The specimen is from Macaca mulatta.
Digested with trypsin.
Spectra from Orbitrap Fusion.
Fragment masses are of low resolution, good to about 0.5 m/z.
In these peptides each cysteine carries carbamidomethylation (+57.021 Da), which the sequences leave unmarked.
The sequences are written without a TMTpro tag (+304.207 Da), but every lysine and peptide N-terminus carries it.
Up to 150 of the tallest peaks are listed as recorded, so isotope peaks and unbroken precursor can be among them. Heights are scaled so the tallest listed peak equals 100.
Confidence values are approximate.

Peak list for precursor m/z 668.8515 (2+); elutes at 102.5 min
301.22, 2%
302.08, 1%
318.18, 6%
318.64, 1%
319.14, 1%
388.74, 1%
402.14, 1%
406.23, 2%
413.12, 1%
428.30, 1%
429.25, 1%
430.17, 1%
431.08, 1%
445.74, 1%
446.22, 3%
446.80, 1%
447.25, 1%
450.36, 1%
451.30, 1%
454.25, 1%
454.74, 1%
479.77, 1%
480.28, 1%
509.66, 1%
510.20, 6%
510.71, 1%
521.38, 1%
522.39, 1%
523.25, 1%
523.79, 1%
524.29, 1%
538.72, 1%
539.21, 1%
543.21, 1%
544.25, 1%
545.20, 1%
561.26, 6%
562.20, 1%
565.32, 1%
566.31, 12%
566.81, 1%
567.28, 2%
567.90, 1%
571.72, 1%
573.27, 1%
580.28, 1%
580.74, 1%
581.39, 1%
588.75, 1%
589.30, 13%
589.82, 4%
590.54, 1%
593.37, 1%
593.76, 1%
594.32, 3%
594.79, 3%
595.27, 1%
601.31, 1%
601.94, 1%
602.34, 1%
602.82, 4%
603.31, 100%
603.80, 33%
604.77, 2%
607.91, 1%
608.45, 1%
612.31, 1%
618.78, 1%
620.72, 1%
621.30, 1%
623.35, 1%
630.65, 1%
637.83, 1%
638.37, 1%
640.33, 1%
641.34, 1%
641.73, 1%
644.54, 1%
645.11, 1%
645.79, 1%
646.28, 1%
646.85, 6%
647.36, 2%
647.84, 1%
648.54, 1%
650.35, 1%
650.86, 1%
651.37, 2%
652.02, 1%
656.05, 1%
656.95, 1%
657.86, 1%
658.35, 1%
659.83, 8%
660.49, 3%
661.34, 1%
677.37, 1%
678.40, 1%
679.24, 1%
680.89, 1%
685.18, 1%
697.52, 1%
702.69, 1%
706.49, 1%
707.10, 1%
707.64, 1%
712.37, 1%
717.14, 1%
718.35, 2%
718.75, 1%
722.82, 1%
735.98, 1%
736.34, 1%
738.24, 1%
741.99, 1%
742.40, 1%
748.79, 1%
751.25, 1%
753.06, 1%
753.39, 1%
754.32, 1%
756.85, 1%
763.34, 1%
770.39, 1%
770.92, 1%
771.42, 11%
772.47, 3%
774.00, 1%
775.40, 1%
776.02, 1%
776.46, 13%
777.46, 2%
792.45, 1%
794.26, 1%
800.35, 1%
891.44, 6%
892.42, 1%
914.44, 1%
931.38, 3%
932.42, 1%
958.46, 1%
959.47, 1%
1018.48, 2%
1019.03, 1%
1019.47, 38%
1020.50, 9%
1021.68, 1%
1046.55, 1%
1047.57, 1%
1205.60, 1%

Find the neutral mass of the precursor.
By the relation M = (m/z − 1.00728) × 2, M is 1335.688 Da.

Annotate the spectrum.
318.18 is y2, 446.22 is y3, 561.26 is y4, 771.42 is y6, 931.38 is y7, 406.23 is b1, 566.31 is b2, 776.46 is b4, 891.44 is b5, 1019.47 is b6, 301.22 is y2-NH3, 659.83 is parent-H2O++, 562.20 is y4 isotope, 772.47 is y6 isotope, 777.46 is b4 isotope, 892.42 is b5 isotope, 932.42 is y7 isotope, 1020.50 is b6 isotope

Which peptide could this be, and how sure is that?
1. TCPIDQWI: 99%